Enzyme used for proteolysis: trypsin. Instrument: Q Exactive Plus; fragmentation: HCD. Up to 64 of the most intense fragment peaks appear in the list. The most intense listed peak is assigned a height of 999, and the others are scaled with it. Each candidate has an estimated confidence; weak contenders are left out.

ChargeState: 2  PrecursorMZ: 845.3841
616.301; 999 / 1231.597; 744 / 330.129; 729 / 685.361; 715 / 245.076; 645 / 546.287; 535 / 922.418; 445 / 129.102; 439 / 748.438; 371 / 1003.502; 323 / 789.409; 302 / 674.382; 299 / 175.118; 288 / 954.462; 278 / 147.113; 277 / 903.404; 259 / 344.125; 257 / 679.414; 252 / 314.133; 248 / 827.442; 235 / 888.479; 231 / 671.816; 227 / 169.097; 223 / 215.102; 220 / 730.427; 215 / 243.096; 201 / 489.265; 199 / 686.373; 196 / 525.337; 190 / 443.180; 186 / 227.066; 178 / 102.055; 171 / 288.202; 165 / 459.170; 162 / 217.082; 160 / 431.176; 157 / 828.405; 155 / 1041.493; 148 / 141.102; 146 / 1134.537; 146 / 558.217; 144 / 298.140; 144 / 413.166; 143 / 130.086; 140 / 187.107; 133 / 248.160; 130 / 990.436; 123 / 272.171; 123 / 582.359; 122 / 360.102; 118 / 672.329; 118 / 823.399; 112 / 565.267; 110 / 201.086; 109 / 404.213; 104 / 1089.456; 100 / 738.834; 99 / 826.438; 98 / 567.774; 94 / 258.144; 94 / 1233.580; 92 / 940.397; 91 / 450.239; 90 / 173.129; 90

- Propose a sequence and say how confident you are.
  {"VDDEPMDVDKGPGSTK": "confident"}

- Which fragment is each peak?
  {"102.06": "imm E", "129.10": "y1-H2O", "130.09": "y1-NH3", "147.11": "y1", "187.11": "a2", "215.10": "b2", "248.16": "y2", "330.13": "b3", "344.13": "internal PMD", "360.10": "internal DDE", "431.18": "a4", "459.17": "b4", "489.27": "y5", "546.29": "y6", "567.77": "y11^2", "616.30": "y12^2", "671.82": "y13-H2O^2", "674.38": "y7", "789.41": "y8", "888.48": "y9", "1003.50": "y10", "1134.54": "y11", "1231.60": "y12"}

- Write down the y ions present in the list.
  y1, y2, y5, y6, y7, y8, y9, y10, y11 and y12.

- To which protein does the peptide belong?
  Protein Red (IK, Q13123), residues 389 to 404.

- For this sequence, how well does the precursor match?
  Error in ppm: -1.6 (calculated m/z 845.3854).

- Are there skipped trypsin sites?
  1; cleavage was missed after K10.